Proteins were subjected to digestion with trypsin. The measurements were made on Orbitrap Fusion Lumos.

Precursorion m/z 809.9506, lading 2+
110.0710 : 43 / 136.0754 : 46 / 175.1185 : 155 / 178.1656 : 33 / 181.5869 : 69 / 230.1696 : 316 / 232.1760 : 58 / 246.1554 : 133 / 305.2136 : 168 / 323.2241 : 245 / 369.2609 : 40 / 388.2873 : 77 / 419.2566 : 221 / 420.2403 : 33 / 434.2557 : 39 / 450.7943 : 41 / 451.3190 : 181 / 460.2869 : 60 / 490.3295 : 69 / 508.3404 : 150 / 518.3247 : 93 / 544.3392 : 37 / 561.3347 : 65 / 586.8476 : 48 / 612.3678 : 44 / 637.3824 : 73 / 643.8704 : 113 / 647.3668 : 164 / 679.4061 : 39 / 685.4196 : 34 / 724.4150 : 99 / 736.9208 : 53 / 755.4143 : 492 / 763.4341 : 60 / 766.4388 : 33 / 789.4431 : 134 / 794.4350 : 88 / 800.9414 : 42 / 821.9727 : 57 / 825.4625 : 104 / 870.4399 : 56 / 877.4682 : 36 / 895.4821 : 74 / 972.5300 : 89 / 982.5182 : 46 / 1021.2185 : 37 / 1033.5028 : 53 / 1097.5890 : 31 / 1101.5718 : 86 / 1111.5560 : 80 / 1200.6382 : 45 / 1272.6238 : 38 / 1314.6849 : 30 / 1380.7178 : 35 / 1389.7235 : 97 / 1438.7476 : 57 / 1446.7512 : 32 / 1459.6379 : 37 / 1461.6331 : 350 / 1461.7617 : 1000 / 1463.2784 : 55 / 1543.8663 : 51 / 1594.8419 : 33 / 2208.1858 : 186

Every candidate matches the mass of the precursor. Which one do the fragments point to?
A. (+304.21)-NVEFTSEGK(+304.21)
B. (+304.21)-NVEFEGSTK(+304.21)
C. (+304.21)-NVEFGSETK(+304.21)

A.

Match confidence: 99%
Matched peaks: intact tag (305.2136), b1 (419.2566), y1 (451.3190), a2 (490.3295), y2 (508.3404), b2 (518.3247), y3 (637.3824), b3 (647.3668), y4 (724.4150), a4 (766.4388), b4 (794.4350), parent-H2O 2+ (800.9414), y5 (825.4625), b5-H2O (877.4682), b5 (895.4821), y6 (972.5300), b6 (982.5182), y7 (1101.5718), b7 (1111.5560), y8 (1200.6382)